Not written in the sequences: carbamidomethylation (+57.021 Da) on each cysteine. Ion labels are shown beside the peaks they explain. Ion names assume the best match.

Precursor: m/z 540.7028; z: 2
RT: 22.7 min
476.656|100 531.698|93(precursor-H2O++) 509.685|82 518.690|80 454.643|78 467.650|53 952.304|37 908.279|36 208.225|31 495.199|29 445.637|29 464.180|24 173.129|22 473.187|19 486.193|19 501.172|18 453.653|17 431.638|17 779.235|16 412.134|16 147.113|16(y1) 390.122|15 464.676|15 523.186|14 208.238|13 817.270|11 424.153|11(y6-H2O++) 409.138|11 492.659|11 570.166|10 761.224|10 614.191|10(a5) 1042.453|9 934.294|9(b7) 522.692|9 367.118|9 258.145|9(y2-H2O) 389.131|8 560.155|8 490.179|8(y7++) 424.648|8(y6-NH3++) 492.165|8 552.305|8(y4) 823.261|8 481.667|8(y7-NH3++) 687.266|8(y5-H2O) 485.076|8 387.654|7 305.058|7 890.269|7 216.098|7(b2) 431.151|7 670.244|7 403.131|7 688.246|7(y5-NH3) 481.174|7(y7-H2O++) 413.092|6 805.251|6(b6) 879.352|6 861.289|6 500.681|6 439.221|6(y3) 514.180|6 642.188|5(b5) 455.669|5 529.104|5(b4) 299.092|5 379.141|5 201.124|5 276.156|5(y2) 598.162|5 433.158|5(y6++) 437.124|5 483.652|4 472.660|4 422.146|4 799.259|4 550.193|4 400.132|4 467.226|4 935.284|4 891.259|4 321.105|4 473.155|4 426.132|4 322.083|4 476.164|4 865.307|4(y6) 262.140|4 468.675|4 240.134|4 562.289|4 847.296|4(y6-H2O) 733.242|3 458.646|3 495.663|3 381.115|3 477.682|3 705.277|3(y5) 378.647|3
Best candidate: TNCDLYEK plus a calcium ion in place of two protons (+37.947 Da), site not determined
How sure: fair, 75%
Neutral mass: 1079.391 Da

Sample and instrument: The sample was taken from Mus musculus. Sample details: material: cerebrospinal fluid. Proteins were proteolysed with trypsin. Fragment spectra were generated by HCD and measured on Q Exactive HF.